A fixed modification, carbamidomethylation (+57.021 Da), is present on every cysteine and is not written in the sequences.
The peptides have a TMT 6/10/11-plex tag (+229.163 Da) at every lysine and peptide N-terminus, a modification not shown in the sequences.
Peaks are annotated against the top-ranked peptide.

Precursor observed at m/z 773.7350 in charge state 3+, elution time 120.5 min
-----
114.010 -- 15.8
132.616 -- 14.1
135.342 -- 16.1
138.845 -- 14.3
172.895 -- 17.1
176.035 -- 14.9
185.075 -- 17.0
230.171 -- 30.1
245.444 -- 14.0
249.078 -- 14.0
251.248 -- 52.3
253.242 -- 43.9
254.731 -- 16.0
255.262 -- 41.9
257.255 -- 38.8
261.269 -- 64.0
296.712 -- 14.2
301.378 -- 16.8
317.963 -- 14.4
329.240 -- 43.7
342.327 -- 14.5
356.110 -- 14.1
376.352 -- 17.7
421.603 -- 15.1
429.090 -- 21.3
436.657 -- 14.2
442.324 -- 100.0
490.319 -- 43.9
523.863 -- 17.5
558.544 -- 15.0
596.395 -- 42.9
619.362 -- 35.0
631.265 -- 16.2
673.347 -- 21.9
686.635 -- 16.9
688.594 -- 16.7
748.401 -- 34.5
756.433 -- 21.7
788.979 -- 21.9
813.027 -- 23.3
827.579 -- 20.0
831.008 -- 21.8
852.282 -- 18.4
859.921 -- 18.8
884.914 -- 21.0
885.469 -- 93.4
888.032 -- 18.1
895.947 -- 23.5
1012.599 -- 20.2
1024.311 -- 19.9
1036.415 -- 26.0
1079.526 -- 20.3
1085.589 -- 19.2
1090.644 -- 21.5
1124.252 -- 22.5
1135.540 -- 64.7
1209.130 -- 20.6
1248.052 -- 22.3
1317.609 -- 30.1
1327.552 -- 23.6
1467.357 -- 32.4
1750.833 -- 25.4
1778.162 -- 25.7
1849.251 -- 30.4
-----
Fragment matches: y(3) at 490.32 | y(4) at 619.36 | y(5) at 748.40 | y(9) at 1135.54 | b(1) at 329.24 | b(2) at 442.32 | b(4) at 596.40 | b(5) at 756.43 | b(6) at 885.47 | b(8) at 1085.59 | tag ion at 230.17
Peptide candidates:
* VIPGCEVTVGSDQEEGGK | 0.99
Chemical formula: C92[13C]8H165N23[15N]2O35S; Monoisotopic mass: 2318.1830 Da; Mass error: +0.1 ppm; Intensity explained: 31%; Bonds covered: 10 of 17; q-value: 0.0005; Protein match: Uncharacterized protein (MGAL_10B026695, A0A8B6EWP1); Species: Mytilus galloprovincialis; Measured neutral mass: 2318.183 Da; Stretches of unproven order: P3-G4, V7-T8, G10-Q13, G16-K18

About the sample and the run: Species sampled: Mytilus galloprovincialis. Protein digestion was performed with trypsin. The mass spectrometer used for acquisition was LTQ Orbitrap Elite.